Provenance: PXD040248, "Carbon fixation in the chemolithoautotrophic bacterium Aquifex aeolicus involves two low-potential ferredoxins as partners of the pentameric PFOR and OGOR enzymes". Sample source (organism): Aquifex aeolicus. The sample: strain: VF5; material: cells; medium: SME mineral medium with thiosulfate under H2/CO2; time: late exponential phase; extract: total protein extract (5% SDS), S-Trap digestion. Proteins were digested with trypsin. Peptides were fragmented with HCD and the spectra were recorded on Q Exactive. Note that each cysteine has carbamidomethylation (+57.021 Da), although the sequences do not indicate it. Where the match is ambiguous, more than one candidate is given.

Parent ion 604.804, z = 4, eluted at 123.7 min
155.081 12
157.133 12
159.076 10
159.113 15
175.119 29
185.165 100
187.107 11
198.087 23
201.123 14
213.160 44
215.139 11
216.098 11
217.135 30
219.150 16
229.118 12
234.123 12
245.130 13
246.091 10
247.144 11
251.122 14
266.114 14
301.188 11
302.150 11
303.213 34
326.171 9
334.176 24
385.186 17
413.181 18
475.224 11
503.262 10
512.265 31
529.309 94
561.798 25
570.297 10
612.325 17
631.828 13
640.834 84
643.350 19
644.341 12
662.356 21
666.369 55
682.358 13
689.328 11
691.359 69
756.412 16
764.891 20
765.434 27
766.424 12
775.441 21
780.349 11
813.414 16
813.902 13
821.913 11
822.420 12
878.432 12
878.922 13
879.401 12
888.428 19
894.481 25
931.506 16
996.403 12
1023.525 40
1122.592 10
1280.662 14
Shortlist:
1. VIEGPFMNFTGTVEEVHPEKR	confident, 99%
Chemical formula: C108H166N28O33S
Calculated monoisotopic mass: 2415.1893 Da
Matched intensity: 69%
Bonds covered: 15 of 20
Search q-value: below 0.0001
From protein: Transcription termination/antitermination protein NusG (nusG, O67757)
Protein positions: 203-223
Taxon: Aquifex aeolicus
Measured neutral mass: 2415.187 Da
Order not shown by the fragments: V1-I2, E3-F6, P18-E19
Peak identities:
- 175.119: y1
- 303.213: y2
- 529.309: y4
- 666.369: y5
- 765.434: y6
- 894.481: y7
- 1023.525: y8
- 512.265: y8^2+
- 1122.592: y9
- 561.798: y9^2+
- 612.325: y10^2+
- 1280.662: y11
- 640.834: y11^2+
- 691.359: y12^2+
- 764.891: y13^2+
- 821.913: y14^2+
- 213.160: b2
- 643.350: b6
- 888.428: b8
- 503.262: y8-18^2+
- 631.828: y11-18^2+
- 682.358: y12-18^2+
- 878.432: y15-18^2+
- 878.922: y15-17^2+
- 185.165: a2
- 155.081: GP internal
- 159.076: TG internal
- 201.123: TV internal
- 217.135: PF-28 internal
- 229.118: VE internal
- 245.130: PF internal
- 246.091: MN internal
- 302.150: GPF internal
- 822.420: y14^2+ iso1